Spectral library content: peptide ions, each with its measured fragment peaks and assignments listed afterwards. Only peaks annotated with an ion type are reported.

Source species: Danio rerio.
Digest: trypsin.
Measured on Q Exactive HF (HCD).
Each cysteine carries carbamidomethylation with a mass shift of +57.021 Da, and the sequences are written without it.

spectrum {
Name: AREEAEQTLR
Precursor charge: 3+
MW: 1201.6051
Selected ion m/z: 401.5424
(175.1196 51) <y1>
(288.2021 21) <y2>
(389.2536 78) <y3>
(395.5327 16) <parent-H2O+++>
(486.2303 94) <b4>
(499.2959 28) <y4-H2O>
(500.2894 22) <y4-NH3>
(517.3114 64) <y4>
(529.2755 21) <a5>
(557.2671 100) <b5>
(628.3396 24) <y5-H2O>
(686.3127 35) <b6>
}
Est. probability: 0.99

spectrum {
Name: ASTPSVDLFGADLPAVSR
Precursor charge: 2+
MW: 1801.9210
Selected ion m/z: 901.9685
(175.1192 7) <y1>
(185.0914 11) <int PS>
(242.1129 16) <b3-H2O>
(262.1503 20) <y2>
(399.1856 32) <int PSVD>
(512.2728 14) <y5-NH3>
(529.3079 50) <y5>
(642.3939 42) <y6>
(659.3375 14) <int PSVDLF>
(757.4130 23) <y7>
(772.4080 44) <y15++>
(813.9233 16) <y16-H2O++>
(828.4544 17) <y8>
(885.4796 100) <y9>
(1032.5461 84) <y10>
(1145.6400 26) <y11>
(1260.6587 65) <y12>
(1359.7094 6) <y13>
(1543.7986 13) <y15>
}
Est. probability: 0.99

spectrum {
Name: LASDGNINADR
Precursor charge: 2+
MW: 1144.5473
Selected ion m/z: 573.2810
(157.1335 56) <a2>
(175.1191 18) <y1>
(185.1277 43) <b2>
(361.1820 15) <y3>
(475.2258 36) <y4>
(588.3096 22) <y5>
(702.3524 11) <y6>
(759.3735 41) <y7>
(874.3969 26) <y8>
(961.4316 100) <y9>
(1032.4674 31) <y10>
}
Est. probability: 0.99

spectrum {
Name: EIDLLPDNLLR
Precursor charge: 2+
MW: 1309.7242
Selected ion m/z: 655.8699
(175.1193 5) <y1>
(201.1237 3) <int ID-CO>
(215.1396 18) <a2>
(225.1239 7) <b2-H2O>
(229.1181 7) <int ID>
(243.1353 8) <b2>
(340.1508 16) <b3-H2O>
(342.2034 5) <int IDL>
(358.1615 18) <b3>
(364.2100 4) <y6++>
(443.2492 5) <a4>
(453.2346 6) <b4-H2O>
(471.2451 12) <b4>
(515.3290 13) <y4>
(710.3821 2) <y6-NH3>
(727.4109 100) <y6>
(840.4908 22) <y7>
(953.5779 9) <y8>
(1068.6046 16) <y9>
}
Est. probability: 0.99